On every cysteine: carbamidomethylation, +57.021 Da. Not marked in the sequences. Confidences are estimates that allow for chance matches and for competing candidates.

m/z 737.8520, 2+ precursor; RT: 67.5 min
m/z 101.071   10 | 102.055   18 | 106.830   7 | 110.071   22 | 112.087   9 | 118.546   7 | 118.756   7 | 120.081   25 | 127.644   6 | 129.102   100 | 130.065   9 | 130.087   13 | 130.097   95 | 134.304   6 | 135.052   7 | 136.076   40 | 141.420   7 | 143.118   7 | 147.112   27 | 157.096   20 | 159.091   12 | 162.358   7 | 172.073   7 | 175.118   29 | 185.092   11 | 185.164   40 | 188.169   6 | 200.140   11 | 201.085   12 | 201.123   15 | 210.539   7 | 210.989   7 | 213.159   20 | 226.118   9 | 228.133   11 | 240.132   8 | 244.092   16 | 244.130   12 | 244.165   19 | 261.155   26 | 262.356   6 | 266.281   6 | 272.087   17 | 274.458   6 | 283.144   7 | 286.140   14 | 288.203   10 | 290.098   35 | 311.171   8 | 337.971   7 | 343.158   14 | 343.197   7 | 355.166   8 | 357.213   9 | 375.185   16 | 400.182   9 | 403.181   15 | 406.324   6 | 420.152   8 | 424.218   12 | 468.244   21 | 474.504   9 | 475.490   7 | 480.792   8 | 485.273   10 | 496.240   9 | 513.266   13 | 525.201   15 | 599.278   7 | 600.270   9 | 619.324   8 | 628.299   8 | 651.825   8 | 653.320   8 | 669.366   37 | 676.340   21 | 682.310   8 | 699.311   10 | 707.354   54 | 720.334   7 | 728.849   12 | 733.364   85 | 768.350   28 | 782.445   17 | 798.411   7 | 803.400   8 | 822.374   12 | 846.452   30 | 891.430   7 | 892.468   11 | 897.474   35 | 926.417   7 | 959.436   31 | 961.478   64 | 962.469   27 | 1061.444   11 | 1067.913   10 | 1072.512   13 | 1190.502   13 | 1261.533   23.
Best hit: SSDILHDPWYNK (prob. 99%)
Mods: none; Theoretical neutral mass: 1473.6888 Da; Precursor error: +0.4 ppm; Share of listed intensity explained: 30%; Cleavages seen: 8 of 11; Observed mass: 1473.689 Da; Residues whose order the peaks leave open: S1-D3, P8-W9
Peak identities: {"129.102": "y1-H2O", "707.354": "y5", "136.076": "immonium Y", "290.098": "b3", "959.436": "y7", "768.350": "b7", "147.112": "y1", "261.155": "y2", "110.071": "immonium H", "272.087": "b3-H2O", "375.185": "a4", "403.181": "b4", "1072.512": "y8", "130.087": "y1-NH3", "424.218": "y3", "244.130": "y2-NH3", "728.849": "parent-H2O^2", "822.374": "y6", "159.091": "immonium W", "653.320": "b6"}

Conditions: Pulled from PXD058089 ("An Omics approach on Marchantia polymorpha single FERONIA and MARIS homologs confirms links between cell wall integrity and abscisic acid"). The analysed material came from Marchantia polymorpha. Sample details: run type: fraction series; material: thallus with rhizoids; pooled conditions: Tak-1, Tak-2, Mpfer-1, Mpmri-1; extract: strong cation exchange fractionation; fraction: SCX fraction 7. Digestion protease: trypsin. Instrument = Q Exactive Plus; fragmentation = HCD.